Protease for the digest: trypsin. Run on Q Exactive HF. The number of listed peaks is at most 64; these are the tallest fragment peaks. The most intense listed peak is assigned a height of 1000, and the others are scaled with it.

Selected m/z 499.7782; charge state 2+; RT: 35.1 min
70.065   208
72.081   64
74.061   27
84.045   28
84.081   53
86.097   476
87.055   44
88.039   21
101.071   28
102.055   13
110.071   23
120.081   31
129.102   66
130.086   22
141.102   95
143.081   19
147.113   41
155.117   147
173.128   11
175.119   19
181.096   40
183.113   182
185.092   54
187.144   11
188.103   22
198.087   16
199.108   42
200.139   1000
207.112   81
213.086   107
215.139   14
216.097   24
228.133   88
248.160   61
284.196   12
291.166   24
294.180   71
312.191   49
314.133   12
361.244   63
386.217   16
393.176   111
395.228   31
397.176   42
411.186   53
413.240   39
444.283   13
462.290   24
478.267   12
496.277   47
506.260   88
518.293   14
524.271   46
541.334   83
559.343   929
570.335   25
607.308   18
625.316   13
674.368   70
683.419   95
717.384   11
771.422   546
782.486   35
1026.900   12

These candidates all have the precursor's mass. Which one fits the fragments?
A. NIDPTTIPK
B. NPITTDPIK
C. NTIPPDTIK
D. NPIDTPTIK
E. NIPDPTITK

Pick E, NIPDPTITK. The b and y ion matches total 5 for A, 2 for B, 3 for C, 4 for D and 9 for E.

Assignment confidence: 99%
Peaks accounted for: 147.11: y1 +K, 248.16: y2 +T, 361.24: y3 +I, 462.29: y4 +T, 559.34: y5 +P, 674.37: y6 +D, 771.42: y7 +P, 386.22: y7++, 228.13: b2 +NI, 129.10: y1-H2O, 130.09: y1-NH3, 444.28: y4-H2O, 541.33: y5-H2O, 87.06: a1, 200.14: a2, 181.10: internal-PT-H2O, 185.09: internal-PD-CO, 187.14: internal-TI-CO, 199.11: internal-PT, 213.09: internal-PD, 215.14: internal-TI, 294.18: internal-PTI-H2O, 312.19: internal-PTI, 314.13: internal-DPT, 411.19: internal-PDPT, 413.24: internal-PTIT, 524.27: internal-PDPTI, 625.32: internal-PDPTIT, 70.07: imm. P, 74.06: imm. T, 84.08: imm. K-NH3, 86.10: imm. L/I, 88.04: imm. D